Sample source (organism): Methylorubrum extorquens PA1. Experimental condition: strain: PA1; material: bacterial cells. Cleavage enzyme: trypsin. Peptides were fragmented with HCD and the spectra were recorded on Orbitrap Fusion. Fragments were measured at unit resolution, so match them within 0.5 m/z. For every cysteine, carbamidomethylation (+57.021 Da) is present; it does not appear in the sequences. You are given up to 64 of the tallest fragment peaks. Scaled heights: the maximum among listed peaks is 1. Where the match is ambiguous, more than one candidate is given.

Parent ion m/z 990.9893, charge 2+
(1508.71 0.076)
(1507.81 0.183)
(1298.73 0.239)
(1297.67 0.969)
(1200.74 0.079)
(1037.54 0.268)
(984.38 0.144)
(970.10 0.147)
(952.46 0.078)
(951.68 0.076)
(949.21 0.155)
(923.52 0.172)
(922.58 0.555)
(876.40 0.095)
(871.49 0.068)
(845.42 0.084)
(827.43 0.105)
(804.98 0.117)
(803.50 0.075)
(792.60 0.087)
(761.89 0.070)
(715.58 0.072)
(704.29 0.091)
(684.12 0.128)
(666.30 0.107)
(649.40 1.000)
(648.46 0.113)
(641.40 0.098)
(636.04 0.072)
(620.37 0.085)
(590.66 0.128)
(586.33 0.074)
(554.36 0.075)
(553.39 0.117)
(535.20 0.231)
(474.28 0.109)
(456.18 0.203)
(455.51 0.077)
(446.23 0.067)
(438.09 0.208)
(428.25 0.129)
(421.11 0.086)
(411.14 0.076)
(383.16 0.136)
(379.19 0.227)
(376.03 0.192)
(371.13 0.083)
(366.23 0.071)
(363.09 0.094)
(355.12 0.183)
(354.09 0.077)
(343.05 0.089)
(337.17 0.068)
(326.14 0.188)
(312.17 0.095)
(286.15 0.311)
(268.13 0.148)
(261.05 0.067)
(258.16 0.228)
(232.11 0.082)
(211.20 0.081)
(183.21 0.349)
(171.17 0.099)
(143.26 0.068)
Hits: {"DGISTPIPYDPALFDFGR": "99%"}
PTMs: none; Formula: C92H133N21O28; Monoisotopic mass: 1979.9629 Da; Share of listed intensity explained: 55%; Measured neutral mass: 1979.964 Da
Assignments:
y2	232.11
a3	258.16
b3-H2O	268.13
b3	286.15
b4-H2O	355.12
y3	379.19
a5	446.23
b5-H2O	456.18
b5	474.28
b6-H2O	553.39
y5	641.40
y11²⁺	649.40
b7-H2O	666.30
y14²⁺	804.98
y8	922.58
y8+i	923.52
y9	1037.54
y10	1200.74
y11	1297.67
y11+i	1298.73
y13	1507.81
y13+i	1508.71